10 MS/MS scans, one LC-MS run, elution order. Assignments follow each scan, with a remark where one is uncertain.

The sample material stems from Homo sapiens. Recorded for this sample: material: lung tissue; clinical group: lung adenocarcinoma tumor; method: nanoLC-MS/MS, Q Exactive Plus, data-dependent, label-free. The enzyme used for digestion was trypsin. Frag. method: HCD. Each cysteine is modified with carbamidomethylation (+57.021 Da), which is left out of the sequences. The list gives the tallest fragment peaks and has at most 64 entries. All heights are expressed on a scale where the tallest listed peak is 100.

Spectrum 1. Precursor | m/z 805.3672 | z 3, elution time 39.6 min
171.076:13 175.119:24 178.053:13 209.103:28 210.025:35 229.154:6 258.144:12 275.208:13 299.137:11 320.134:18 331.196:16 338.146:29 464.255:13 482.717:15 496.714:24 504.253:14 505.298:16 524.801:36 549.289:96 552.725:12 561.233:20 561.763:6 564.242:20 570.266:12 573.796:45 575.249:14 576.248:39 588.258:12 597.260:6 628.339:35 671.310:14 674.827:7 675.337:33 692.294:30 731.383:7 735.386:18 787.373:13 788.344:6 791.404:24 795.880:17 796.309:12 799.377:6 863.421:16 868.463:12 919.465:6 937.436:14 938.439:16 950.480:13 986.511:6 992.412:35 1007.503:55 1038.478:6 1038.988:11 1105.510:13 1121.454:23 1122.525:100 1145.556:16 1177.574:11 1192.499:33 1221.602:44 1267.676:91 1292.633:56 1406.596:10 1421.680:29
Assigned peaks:
- y2, 275.21
- y4, 505.30
- y6, 735.39
- y8, 950.48
- y9, 1007.50
- y9(2+), 504.25
- y10, 1122.53
- y10(2+), 561.76
- y11, 1221.60
- y12, 1292.63
- y13, 1421.68
- y18(2+), 1038.48
- b2, 209.10
- b3, 338.15
- b5, 564.24
- b6, 692.29
- b8, 992.41
- b8(2+), 496.71
- b9, 1121.45
- b9(2+), 561.23
- b10, 1192.50
- b12, 1406.60
- y10-NH3, 1105.51
- b3-H2O, 320.13
- b9-NH3(2+), 552.73
- internal EK, 258.14
- y18(2+) M+1, 1038.99
Hits:
1. HAEPEQNWEAVDGSQTETEKK picked at isotope +1 (prob. 0.90)
From protein: Cation-independent mannose-6-phosphate receptor (IGF2R, P11717) | Precursor neutral mass: 2413.080 Da (M+1 peak)

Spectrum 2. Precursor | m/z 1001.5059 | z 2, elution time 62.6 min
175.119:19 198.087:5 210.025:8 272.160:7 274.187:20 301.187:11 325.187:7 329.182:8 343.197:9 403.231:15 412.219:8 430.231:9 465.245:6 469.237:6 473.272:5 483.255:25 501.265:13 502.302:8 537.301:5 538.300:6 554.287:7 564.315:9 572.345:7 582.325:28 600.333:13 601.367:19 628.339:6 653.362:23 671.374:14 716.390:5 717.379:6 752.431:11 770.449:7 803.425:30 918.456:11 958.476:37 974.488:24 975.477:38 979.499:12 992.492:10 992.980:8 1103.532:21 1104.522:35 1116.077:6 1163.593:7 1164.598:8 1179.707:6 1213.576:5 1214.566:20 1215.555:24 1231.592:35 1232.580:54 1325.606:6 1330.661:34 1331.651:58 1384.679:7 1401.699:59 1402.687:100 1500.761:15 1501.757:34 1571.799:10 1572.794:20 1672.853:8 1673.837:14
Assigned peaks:
- y1, 175.12
- y2, 274.19
- y3, 403.23
- y4, 502.30
- y5, 601.37
- y6, 716.39
- y7, 803.43
- y8, 918.46
- y9, 975.48
- y10, 1104.52
- y11, 1232.58
- y12, 1331.65
- y13, 1402.69
- y14, 1501.76
- y15, 1572.79
- y16, 1673.84
- b4, 329.18
- b5, 430.23
- b6, 501.27
- b7, 600.33
- b8, 671.37
- b9, 770.45
- y11-H2O, 1214.57
- y11-NH3, 1215.56
- y13-H2O, 1384.68
- b3-H2O, 198.09
- b5-H2O, 412.22
- b6-H2O, 483.26
- b7-H2O, 582.33
- b8-H2O, 653.36
- b9-H2O, 752.43
- a4, 301.19
- a6, 473.27
- a7, 572.35
- internal TGL, 272.16
- internal GLTA, 343.20
Hits:
1. GTGLTAVAVQEGN(deam)SDVVEVR (prob. 0.99)
Mass error: -2.1 ppm | From protein: Sushi domain-containing protein 2 (SUSD2, Q9UGT4) | Precursor neutral mass: 2000.997 Da

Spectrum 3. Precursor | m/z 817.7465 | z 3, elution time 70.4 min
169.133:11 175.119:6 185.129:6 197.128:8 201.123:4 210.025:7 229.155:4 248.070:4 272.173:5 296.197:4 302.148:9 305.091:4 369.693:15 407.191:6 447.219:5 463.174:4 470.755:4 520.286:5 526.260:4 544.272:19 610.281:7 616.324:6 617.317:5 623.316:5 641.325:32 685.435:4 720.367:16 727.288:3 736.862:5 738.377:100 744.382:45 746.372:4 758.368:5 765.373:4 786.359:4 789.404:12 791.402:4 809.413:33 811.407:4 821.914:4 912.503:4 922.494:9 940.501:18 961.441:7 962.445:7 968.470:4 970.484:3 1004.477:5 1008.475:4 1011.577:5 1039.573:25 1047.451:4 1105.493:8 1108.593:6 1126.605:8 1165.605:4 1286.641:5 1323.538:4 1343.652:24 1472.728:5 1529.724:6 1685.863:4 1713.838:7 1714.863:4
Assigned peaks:
- y4, 447.22
- y5, 544.27
- y6, 641.33
- y7, 738.38
- y7(2+), 369.69
- y8, 809.41
- y9, 922.49
- y11, 1165.61
- b5, 616.32
- b6, 744.38
- b8, 940.50
- b8(2+), 470.76
- b9, 1039.57
- b9(2+), 520.29
- b10, 1126.61
- b11, 1286.64
- b12, 1343.65
- b13, 1529.72
- b13(2+), 765.37
- b14(2+), 821.91
- b15, 1713.84
- a8, 912.50
- a9, 1011.58
- a15, 1685.86
- internal PV-CO, 169.13
- internal LA, 185.13
- internal PV, 197.13
- internal SL, 201.12
- internal SC, 248.07
- internal PVV, 296.20
- internal SCG, 305.09
- internal PPPN(deam), 407.19
Hits:
1. RMQSLQPVVSCGWLAPPPN(deam)GQK (prob. 0.80)
2. RMQSLQPVVSCGWLAPPPNGQ(deam)K (prob. 0.15)
Positional isomers that this scan does not fully resolve.
From protein: Sushi domain-containing protein 2 (SUSD2, Q9UGT4) | Precursor neutral mass: 2450.218 Da

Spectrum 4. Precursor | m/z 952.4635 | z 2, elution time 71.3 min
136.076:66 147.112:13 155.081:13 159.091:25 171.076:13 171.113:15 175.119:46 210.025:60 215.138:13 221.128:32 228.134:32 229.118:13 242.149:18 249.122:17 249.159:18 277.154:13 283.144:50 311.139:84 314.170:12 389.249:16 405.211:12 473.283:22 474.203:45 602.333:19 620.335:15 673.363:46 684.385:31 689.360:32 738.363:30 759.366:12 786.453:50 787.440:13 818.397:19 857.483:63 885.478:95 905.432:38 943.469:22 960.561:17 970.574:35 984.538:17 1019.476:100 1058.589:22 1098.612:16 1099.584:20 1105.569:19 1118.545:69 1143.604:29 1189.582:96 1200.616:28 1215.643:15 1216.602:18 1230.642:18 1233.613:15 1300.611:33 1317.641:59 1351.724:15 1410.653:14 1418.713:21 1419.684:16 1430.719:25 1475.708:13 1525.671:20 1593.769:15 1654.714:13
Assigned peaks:
- y1, 175.12
- y3, 389.25
- y6, 689.36
- y7, 818.40
- y8, 905.43
- y9, 1019.48
- y10, 1118.55
- y11, 1189.58
- y12, 1317.64
- y13, 1430.72
- b2, 311.14
- b3, 474.20
- y12-NH3, 1300.61
- a2, 283.14
- internal AV, 171.11
- internal LT, 215.14
- internal N(deam)L, 229.12
- internal LQ, 242.15
- internal YL-CO, 249.16
- internal YL, 277.15
- internal YLQ, 405.21
- immonium Y, 136.08
Hits:
1. YFYLQAVNSEGQN(deam)LTR (prob. 0.85)
2. YFYLQAVNSEGQ(deam)NLTR (prob. 0.15)
Positional isomers that this scan does not fully resolve.
Mass error: +0.7 ppm | From protein: Protein O-glucosyltransferase 3 (POGLUT3, Q7Z4H8) | Precursor neutral mass: 1902.912 Da

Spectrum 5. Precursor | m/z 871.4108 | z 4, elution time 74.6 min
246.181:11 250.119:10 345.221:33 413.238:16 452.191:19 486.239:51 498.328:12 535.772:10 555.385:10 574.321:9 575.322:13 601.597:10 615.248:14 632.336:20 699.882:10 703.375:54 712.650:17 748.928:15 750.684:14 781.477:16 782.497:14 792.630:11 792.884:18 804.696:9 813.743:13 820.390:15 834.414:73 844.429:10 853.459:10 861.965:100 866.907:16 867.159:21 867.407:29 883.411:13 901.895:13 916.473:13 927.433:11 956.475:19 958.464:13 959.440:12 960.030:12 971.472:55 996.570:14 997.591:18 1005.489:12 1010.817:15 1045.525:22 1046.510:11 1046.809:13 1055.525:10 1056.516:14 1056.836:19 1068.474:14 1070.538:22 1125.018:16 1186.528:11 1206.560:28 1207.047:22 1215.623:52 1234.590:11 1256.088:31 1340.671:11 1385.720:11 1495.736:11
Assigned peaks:
- y3, 345.22
- y6, 632.34
- y7, 703.38
- y8, 834.41
- y9, 971.47
- y9(2+), 486.24
- y10, 1070.54
- y10(2+), 535.77
- y25(3+), 956.48
- y26(3+), 1010.82
- y27(3+), 1056.52
- y27(4+), 792.63
- b4, 452.19
- b5, 615.25
- b15(2+), 901.90
- b15(3+), 601.60
- b18(2+), 1068.47
- b18(3+), 712.65
- b19(2+), 1125.02
- b20(2+), 1206.56
- b20(3+), 804.70
- b21(2+), 1256.09
- b22(3+), 883.41
- y13-H2O, 1385.72
- p-NH3(4+), 866.91
- y27(4+) M+1, 792.88
- p-NH3(4+) M+1, 867.16
- p-NH3(4+) M+2, 867.41
Hits:
1. DAQHYGGWEHRDVHNIYGLYVHMATADGLR picked at isotope +1 (prob. 0.90)
From protein: Neutral alpha-glucosidase AB (GANAB, Q14697) | Precursor neutral mass: 3481.614 Da (M+1 peak)

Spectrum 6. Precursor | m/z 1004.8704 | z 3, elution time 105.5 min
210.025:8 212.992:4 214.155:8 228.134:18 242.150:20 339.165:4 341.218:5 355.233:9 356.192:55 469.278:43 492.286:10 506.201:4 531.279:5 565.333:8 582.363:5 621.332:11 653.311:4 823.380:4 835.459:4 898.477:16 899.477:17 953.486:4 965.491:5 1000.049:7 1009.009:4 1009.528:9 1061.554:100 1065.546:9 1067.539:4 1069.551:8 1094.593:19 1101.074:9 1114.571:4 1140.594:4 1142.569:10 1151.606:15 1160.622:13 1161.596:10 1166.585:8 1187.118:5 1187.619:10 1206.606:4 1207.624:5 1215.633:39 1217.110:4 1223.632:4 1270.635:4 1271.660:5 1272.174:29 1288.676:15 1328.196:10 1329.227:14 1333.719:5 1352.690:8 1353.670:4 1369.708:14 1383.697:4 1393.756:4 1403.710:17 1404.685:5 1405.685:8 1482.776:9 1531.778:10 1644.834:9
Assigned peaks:
- y4, 492.29
- y5, 621.33
- y7, 835.46
- y9, 1061.55
- y9(2+), 531.28
- y10, 1160.62
- y11, 1288.68
- y12, 1403.71
- y13, 1531.78
- y14, 1644.83
- y17(2+), 1009.01
- y18(2+), 1065.55
- y19(2+), 1101.07
- y20(2+), 1151.61
- y21(2+), 1187.12
- y22(2+), 1215.63
- y23(2+), 1272.17
- b2, 228.13
- b3, 356.19
- b4, 469.28
- b5, 582.36
- y11-NH3, 1271.66
- y22-H2O(2+), 1206.61
- b3-NH3, 339.17
- b5-NH3, 565.33
- b22-NH3(2+), 1187.62
- internal LQ-CO, 214.16
- internal LQ, 242.15
- internal LQL, 355.23
Hits:
1. NLQLLGATAIEDKLQDQVPETIETLMK picked at isotope +1 (prob. 0.90)
From protein: Phospholipid-transporting ATPase IA (ATP8A1, Q9Y2Q0) | Precursor neutral mass: 3011.589 Da (M+1 peak)

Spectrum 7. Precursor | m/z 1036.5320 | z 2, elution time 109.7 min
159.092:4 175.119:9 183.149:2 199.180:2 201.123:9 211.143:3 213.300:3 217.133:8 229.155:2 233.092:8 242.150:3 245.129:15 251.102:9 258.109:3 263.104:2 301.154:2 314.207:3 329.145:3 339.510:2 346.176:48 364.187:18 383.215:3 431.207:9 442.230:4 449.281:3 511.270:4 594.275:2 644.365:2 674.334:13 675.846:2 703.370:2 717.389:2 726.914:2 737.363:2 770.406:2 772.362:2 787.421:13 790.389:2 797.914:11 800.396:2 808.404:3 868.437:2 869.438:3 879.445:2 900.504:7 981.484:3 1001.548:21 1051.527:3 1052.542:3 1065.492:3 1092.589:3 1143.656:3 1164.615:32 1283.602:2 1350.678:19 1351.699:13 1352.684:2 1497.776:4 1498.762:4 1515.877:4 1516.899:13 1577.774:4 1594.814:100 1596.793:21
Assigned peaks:
- y1, 175.12
- y3, 383.22
- y4, 511.27
- y5, 674.33
- y6, 787.42
- y7, 900.50
- y8, 1001.55
- y9, 1164.62
- y10, 1350.68
- y10(2+), 675.85
- y11, 1497.78
- y12, 1594.81
- y12(2+), 797.91
- b2, 251.10
- b3, 364.19
- y12-NH3, 1577.77
- b2-H2O, 233.09
- b3-H2O, 346.18
- internal LP-CO, 183.15
- internal SL, 201.12
- internal LP, 211.14
- internal PF-CO, 217.13
- internal PF, 245.13
- internal SLL, 314.21
- internal PFW, 431.21
- internal PFWYTL, 808.40
- immonium W, 159.09
Hits:
1. YSLLPFWYTLLYQAHR picked at isotope +1 (prob. 0.90)
From protein: Neutral alpha-glucosidase AB (GANAB, Q14697) | Precursor neutral mass: 2071.049 Da (M+1 peak)

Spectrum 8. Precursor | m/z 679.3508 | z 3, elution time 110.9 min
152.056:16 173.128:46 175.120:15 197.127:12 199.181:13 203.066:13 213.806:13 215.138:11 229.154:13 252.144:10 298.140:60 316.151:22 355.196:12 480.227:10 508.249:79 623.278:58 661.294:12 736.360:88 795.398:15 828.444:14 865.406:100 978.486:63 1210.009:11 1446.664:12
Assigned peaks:
- y1, 175.12
- y4, 508.25
- y5, 623.28
- y6, 736.36
- y7, 865.41
- y8, 978.49
- b2, 203.07
- b3, 316.15
- b8, 828.44
- y14-NH3(2+), 795.40
- b3-H2O, 298.14
Hits:
1. DSLIQSLATQLELDGFER picked at isotope +1 (prob. 0.90)
From protein: DNA repair protein RAD50 (RAD50, Q92878) | Precursor neutral mass: 2035.031 Da (M+1 peak)

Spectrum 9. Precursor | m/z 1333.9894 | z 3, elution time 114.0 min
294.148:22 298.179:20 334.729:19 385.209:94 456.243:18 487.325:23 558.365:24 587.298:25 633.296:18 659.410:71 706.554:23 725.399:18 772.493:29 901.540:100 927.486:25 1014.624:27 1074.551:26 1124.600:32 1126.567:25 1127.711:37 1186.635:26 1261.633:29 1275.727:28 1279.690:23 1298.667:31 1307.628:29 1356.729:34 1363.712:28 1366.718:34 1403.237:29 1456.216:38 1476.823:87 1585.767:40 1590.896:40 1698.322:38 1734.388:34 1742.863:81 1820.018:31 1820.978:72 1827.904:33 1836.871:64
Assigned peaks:
- y4, 487.33
- y5, 558.37
- y6, 659.41
- y7, 772.49
- y8, 901.54
- y9, 1014.62
- y10, 1127.71
- y13, 1476.82
- y16, 1820.02
- y19(2+), 1124.60
- b4, 385.21
- y29-NH3(2+), 1698.32
- y32-NH3(2+), 1827.90
Hits:
1. DVLGMAQDEMAQAFEDWNKTELDSFLIEITANILK picked at isotope +1 (prob. 0.50)
2. DVLGMAQDEMAQ(deam)AFEDWNKTELDSFLIEITANILK (prob. 0.15)
3. DVLGMAQ(deam)DEMAQAFEDWNKTELDSFLIEITANILK (prob. 0.10)
4. DVLGMAQDEMAQAFEDWN(deam)KTELDSFLIEITANILK (prob. 0.10)
From protein: 6-phosphogluconate dehydrogenase, decarboxylating (PGD, P52209) | Precursor neutral mass: 3998.946 Da (M+1 peak)

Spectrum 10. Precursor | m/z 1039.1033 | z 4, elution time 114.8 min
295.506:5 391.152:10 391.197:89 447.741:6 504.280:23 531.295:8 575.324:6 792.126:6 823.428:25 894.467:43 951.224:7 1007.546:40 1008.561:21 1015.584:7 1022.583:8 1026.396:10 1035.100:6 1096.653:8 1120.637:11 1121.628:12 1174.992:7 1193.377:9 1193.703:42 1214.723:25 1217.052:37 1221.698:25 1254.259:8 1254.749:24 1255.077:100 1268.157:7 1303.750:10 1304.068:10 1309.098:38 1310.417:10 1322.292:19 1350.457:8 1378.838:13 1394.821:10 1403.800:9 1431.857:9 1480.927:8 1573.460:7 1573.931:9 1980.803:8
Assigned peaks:
- y7, 823.43
- y8, 894.47
- y8(2+), 447.74
- y9, 1007.55
- y10, 1120.64
- y11, 1221.70
- y32(3+), 1193.38
- y33(3+), 1217.05
- y34(3+), 1254.75
- y35(3+), 1309.10
- b3, 391.20
- b4, 504.28
- b5, 575.32
- b28(2+), 1573.46
- y19-H2O(2+), 1022.58
- b21-H2O(2+), 1193.70
- y34(3+) M+1, 1255.08
Hits:
1. NLYIAGFSLLLSFLLRRLVTLISQQATLLASNEAFKK picked at isotope +1 (prob. 0.85)
From protein: B-cell receptor-associated protein 31 (BCAP31, P51572) | Precursor neutral mass: 4152.384 Da (M+1 peak)